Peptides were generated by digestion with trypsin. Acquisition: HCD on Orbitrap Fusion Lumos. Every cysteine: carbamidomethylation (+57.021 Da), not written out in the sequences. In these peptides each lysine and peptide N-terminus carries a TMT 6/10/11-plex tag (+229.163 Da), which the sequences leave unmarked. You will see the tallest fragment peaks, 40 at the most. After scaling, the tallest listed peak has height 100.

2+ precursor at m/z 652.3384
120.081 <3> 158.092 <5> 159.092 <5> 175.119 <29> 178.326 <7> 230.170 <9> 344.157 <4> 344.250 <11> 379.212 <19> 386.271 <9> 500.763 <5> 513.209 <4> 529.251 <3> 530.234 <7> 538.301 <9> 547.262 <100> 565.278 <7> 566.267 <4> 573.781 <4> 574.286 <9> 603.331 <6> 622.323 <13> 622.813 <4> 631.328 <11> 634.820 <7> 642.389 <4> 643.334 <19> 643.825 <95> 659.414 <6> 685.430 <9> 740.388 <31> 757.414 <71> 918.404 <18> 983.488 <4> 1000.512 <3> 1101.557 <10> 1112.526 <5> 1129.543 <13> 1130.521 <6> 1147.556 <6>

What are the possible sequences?
RGAAGDWGER, probability 99%

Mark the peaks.
y1-NH3 (158.09); imm W (159.09); y1 (175.12); tag ion (230.17); y3-NH3 (344.16); b6^2+ (379.21); b1 (386.27); b8^2+ (500.76); y4-H2O (529.25); y4-NH3 (530.23); y4 (547.26); b9^2+ (565.28); b5 (642.39); prec-H2O^2+ (643.33); prec-NH3^2+ (643.83); b6-NH3 (740.39); b6 (757.41); y9 (918.40); b8-NH3 (983.49); b8 (1000.51); a9 (1101.56); b9-NH3 (1112.53); b9 (1129.54)

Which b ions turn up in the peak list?
b1, b5, b6, b8 and b9.

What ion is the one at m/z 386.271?
The identity of the m/z 386.271 peak is b1: the first residue (R), charge 1+.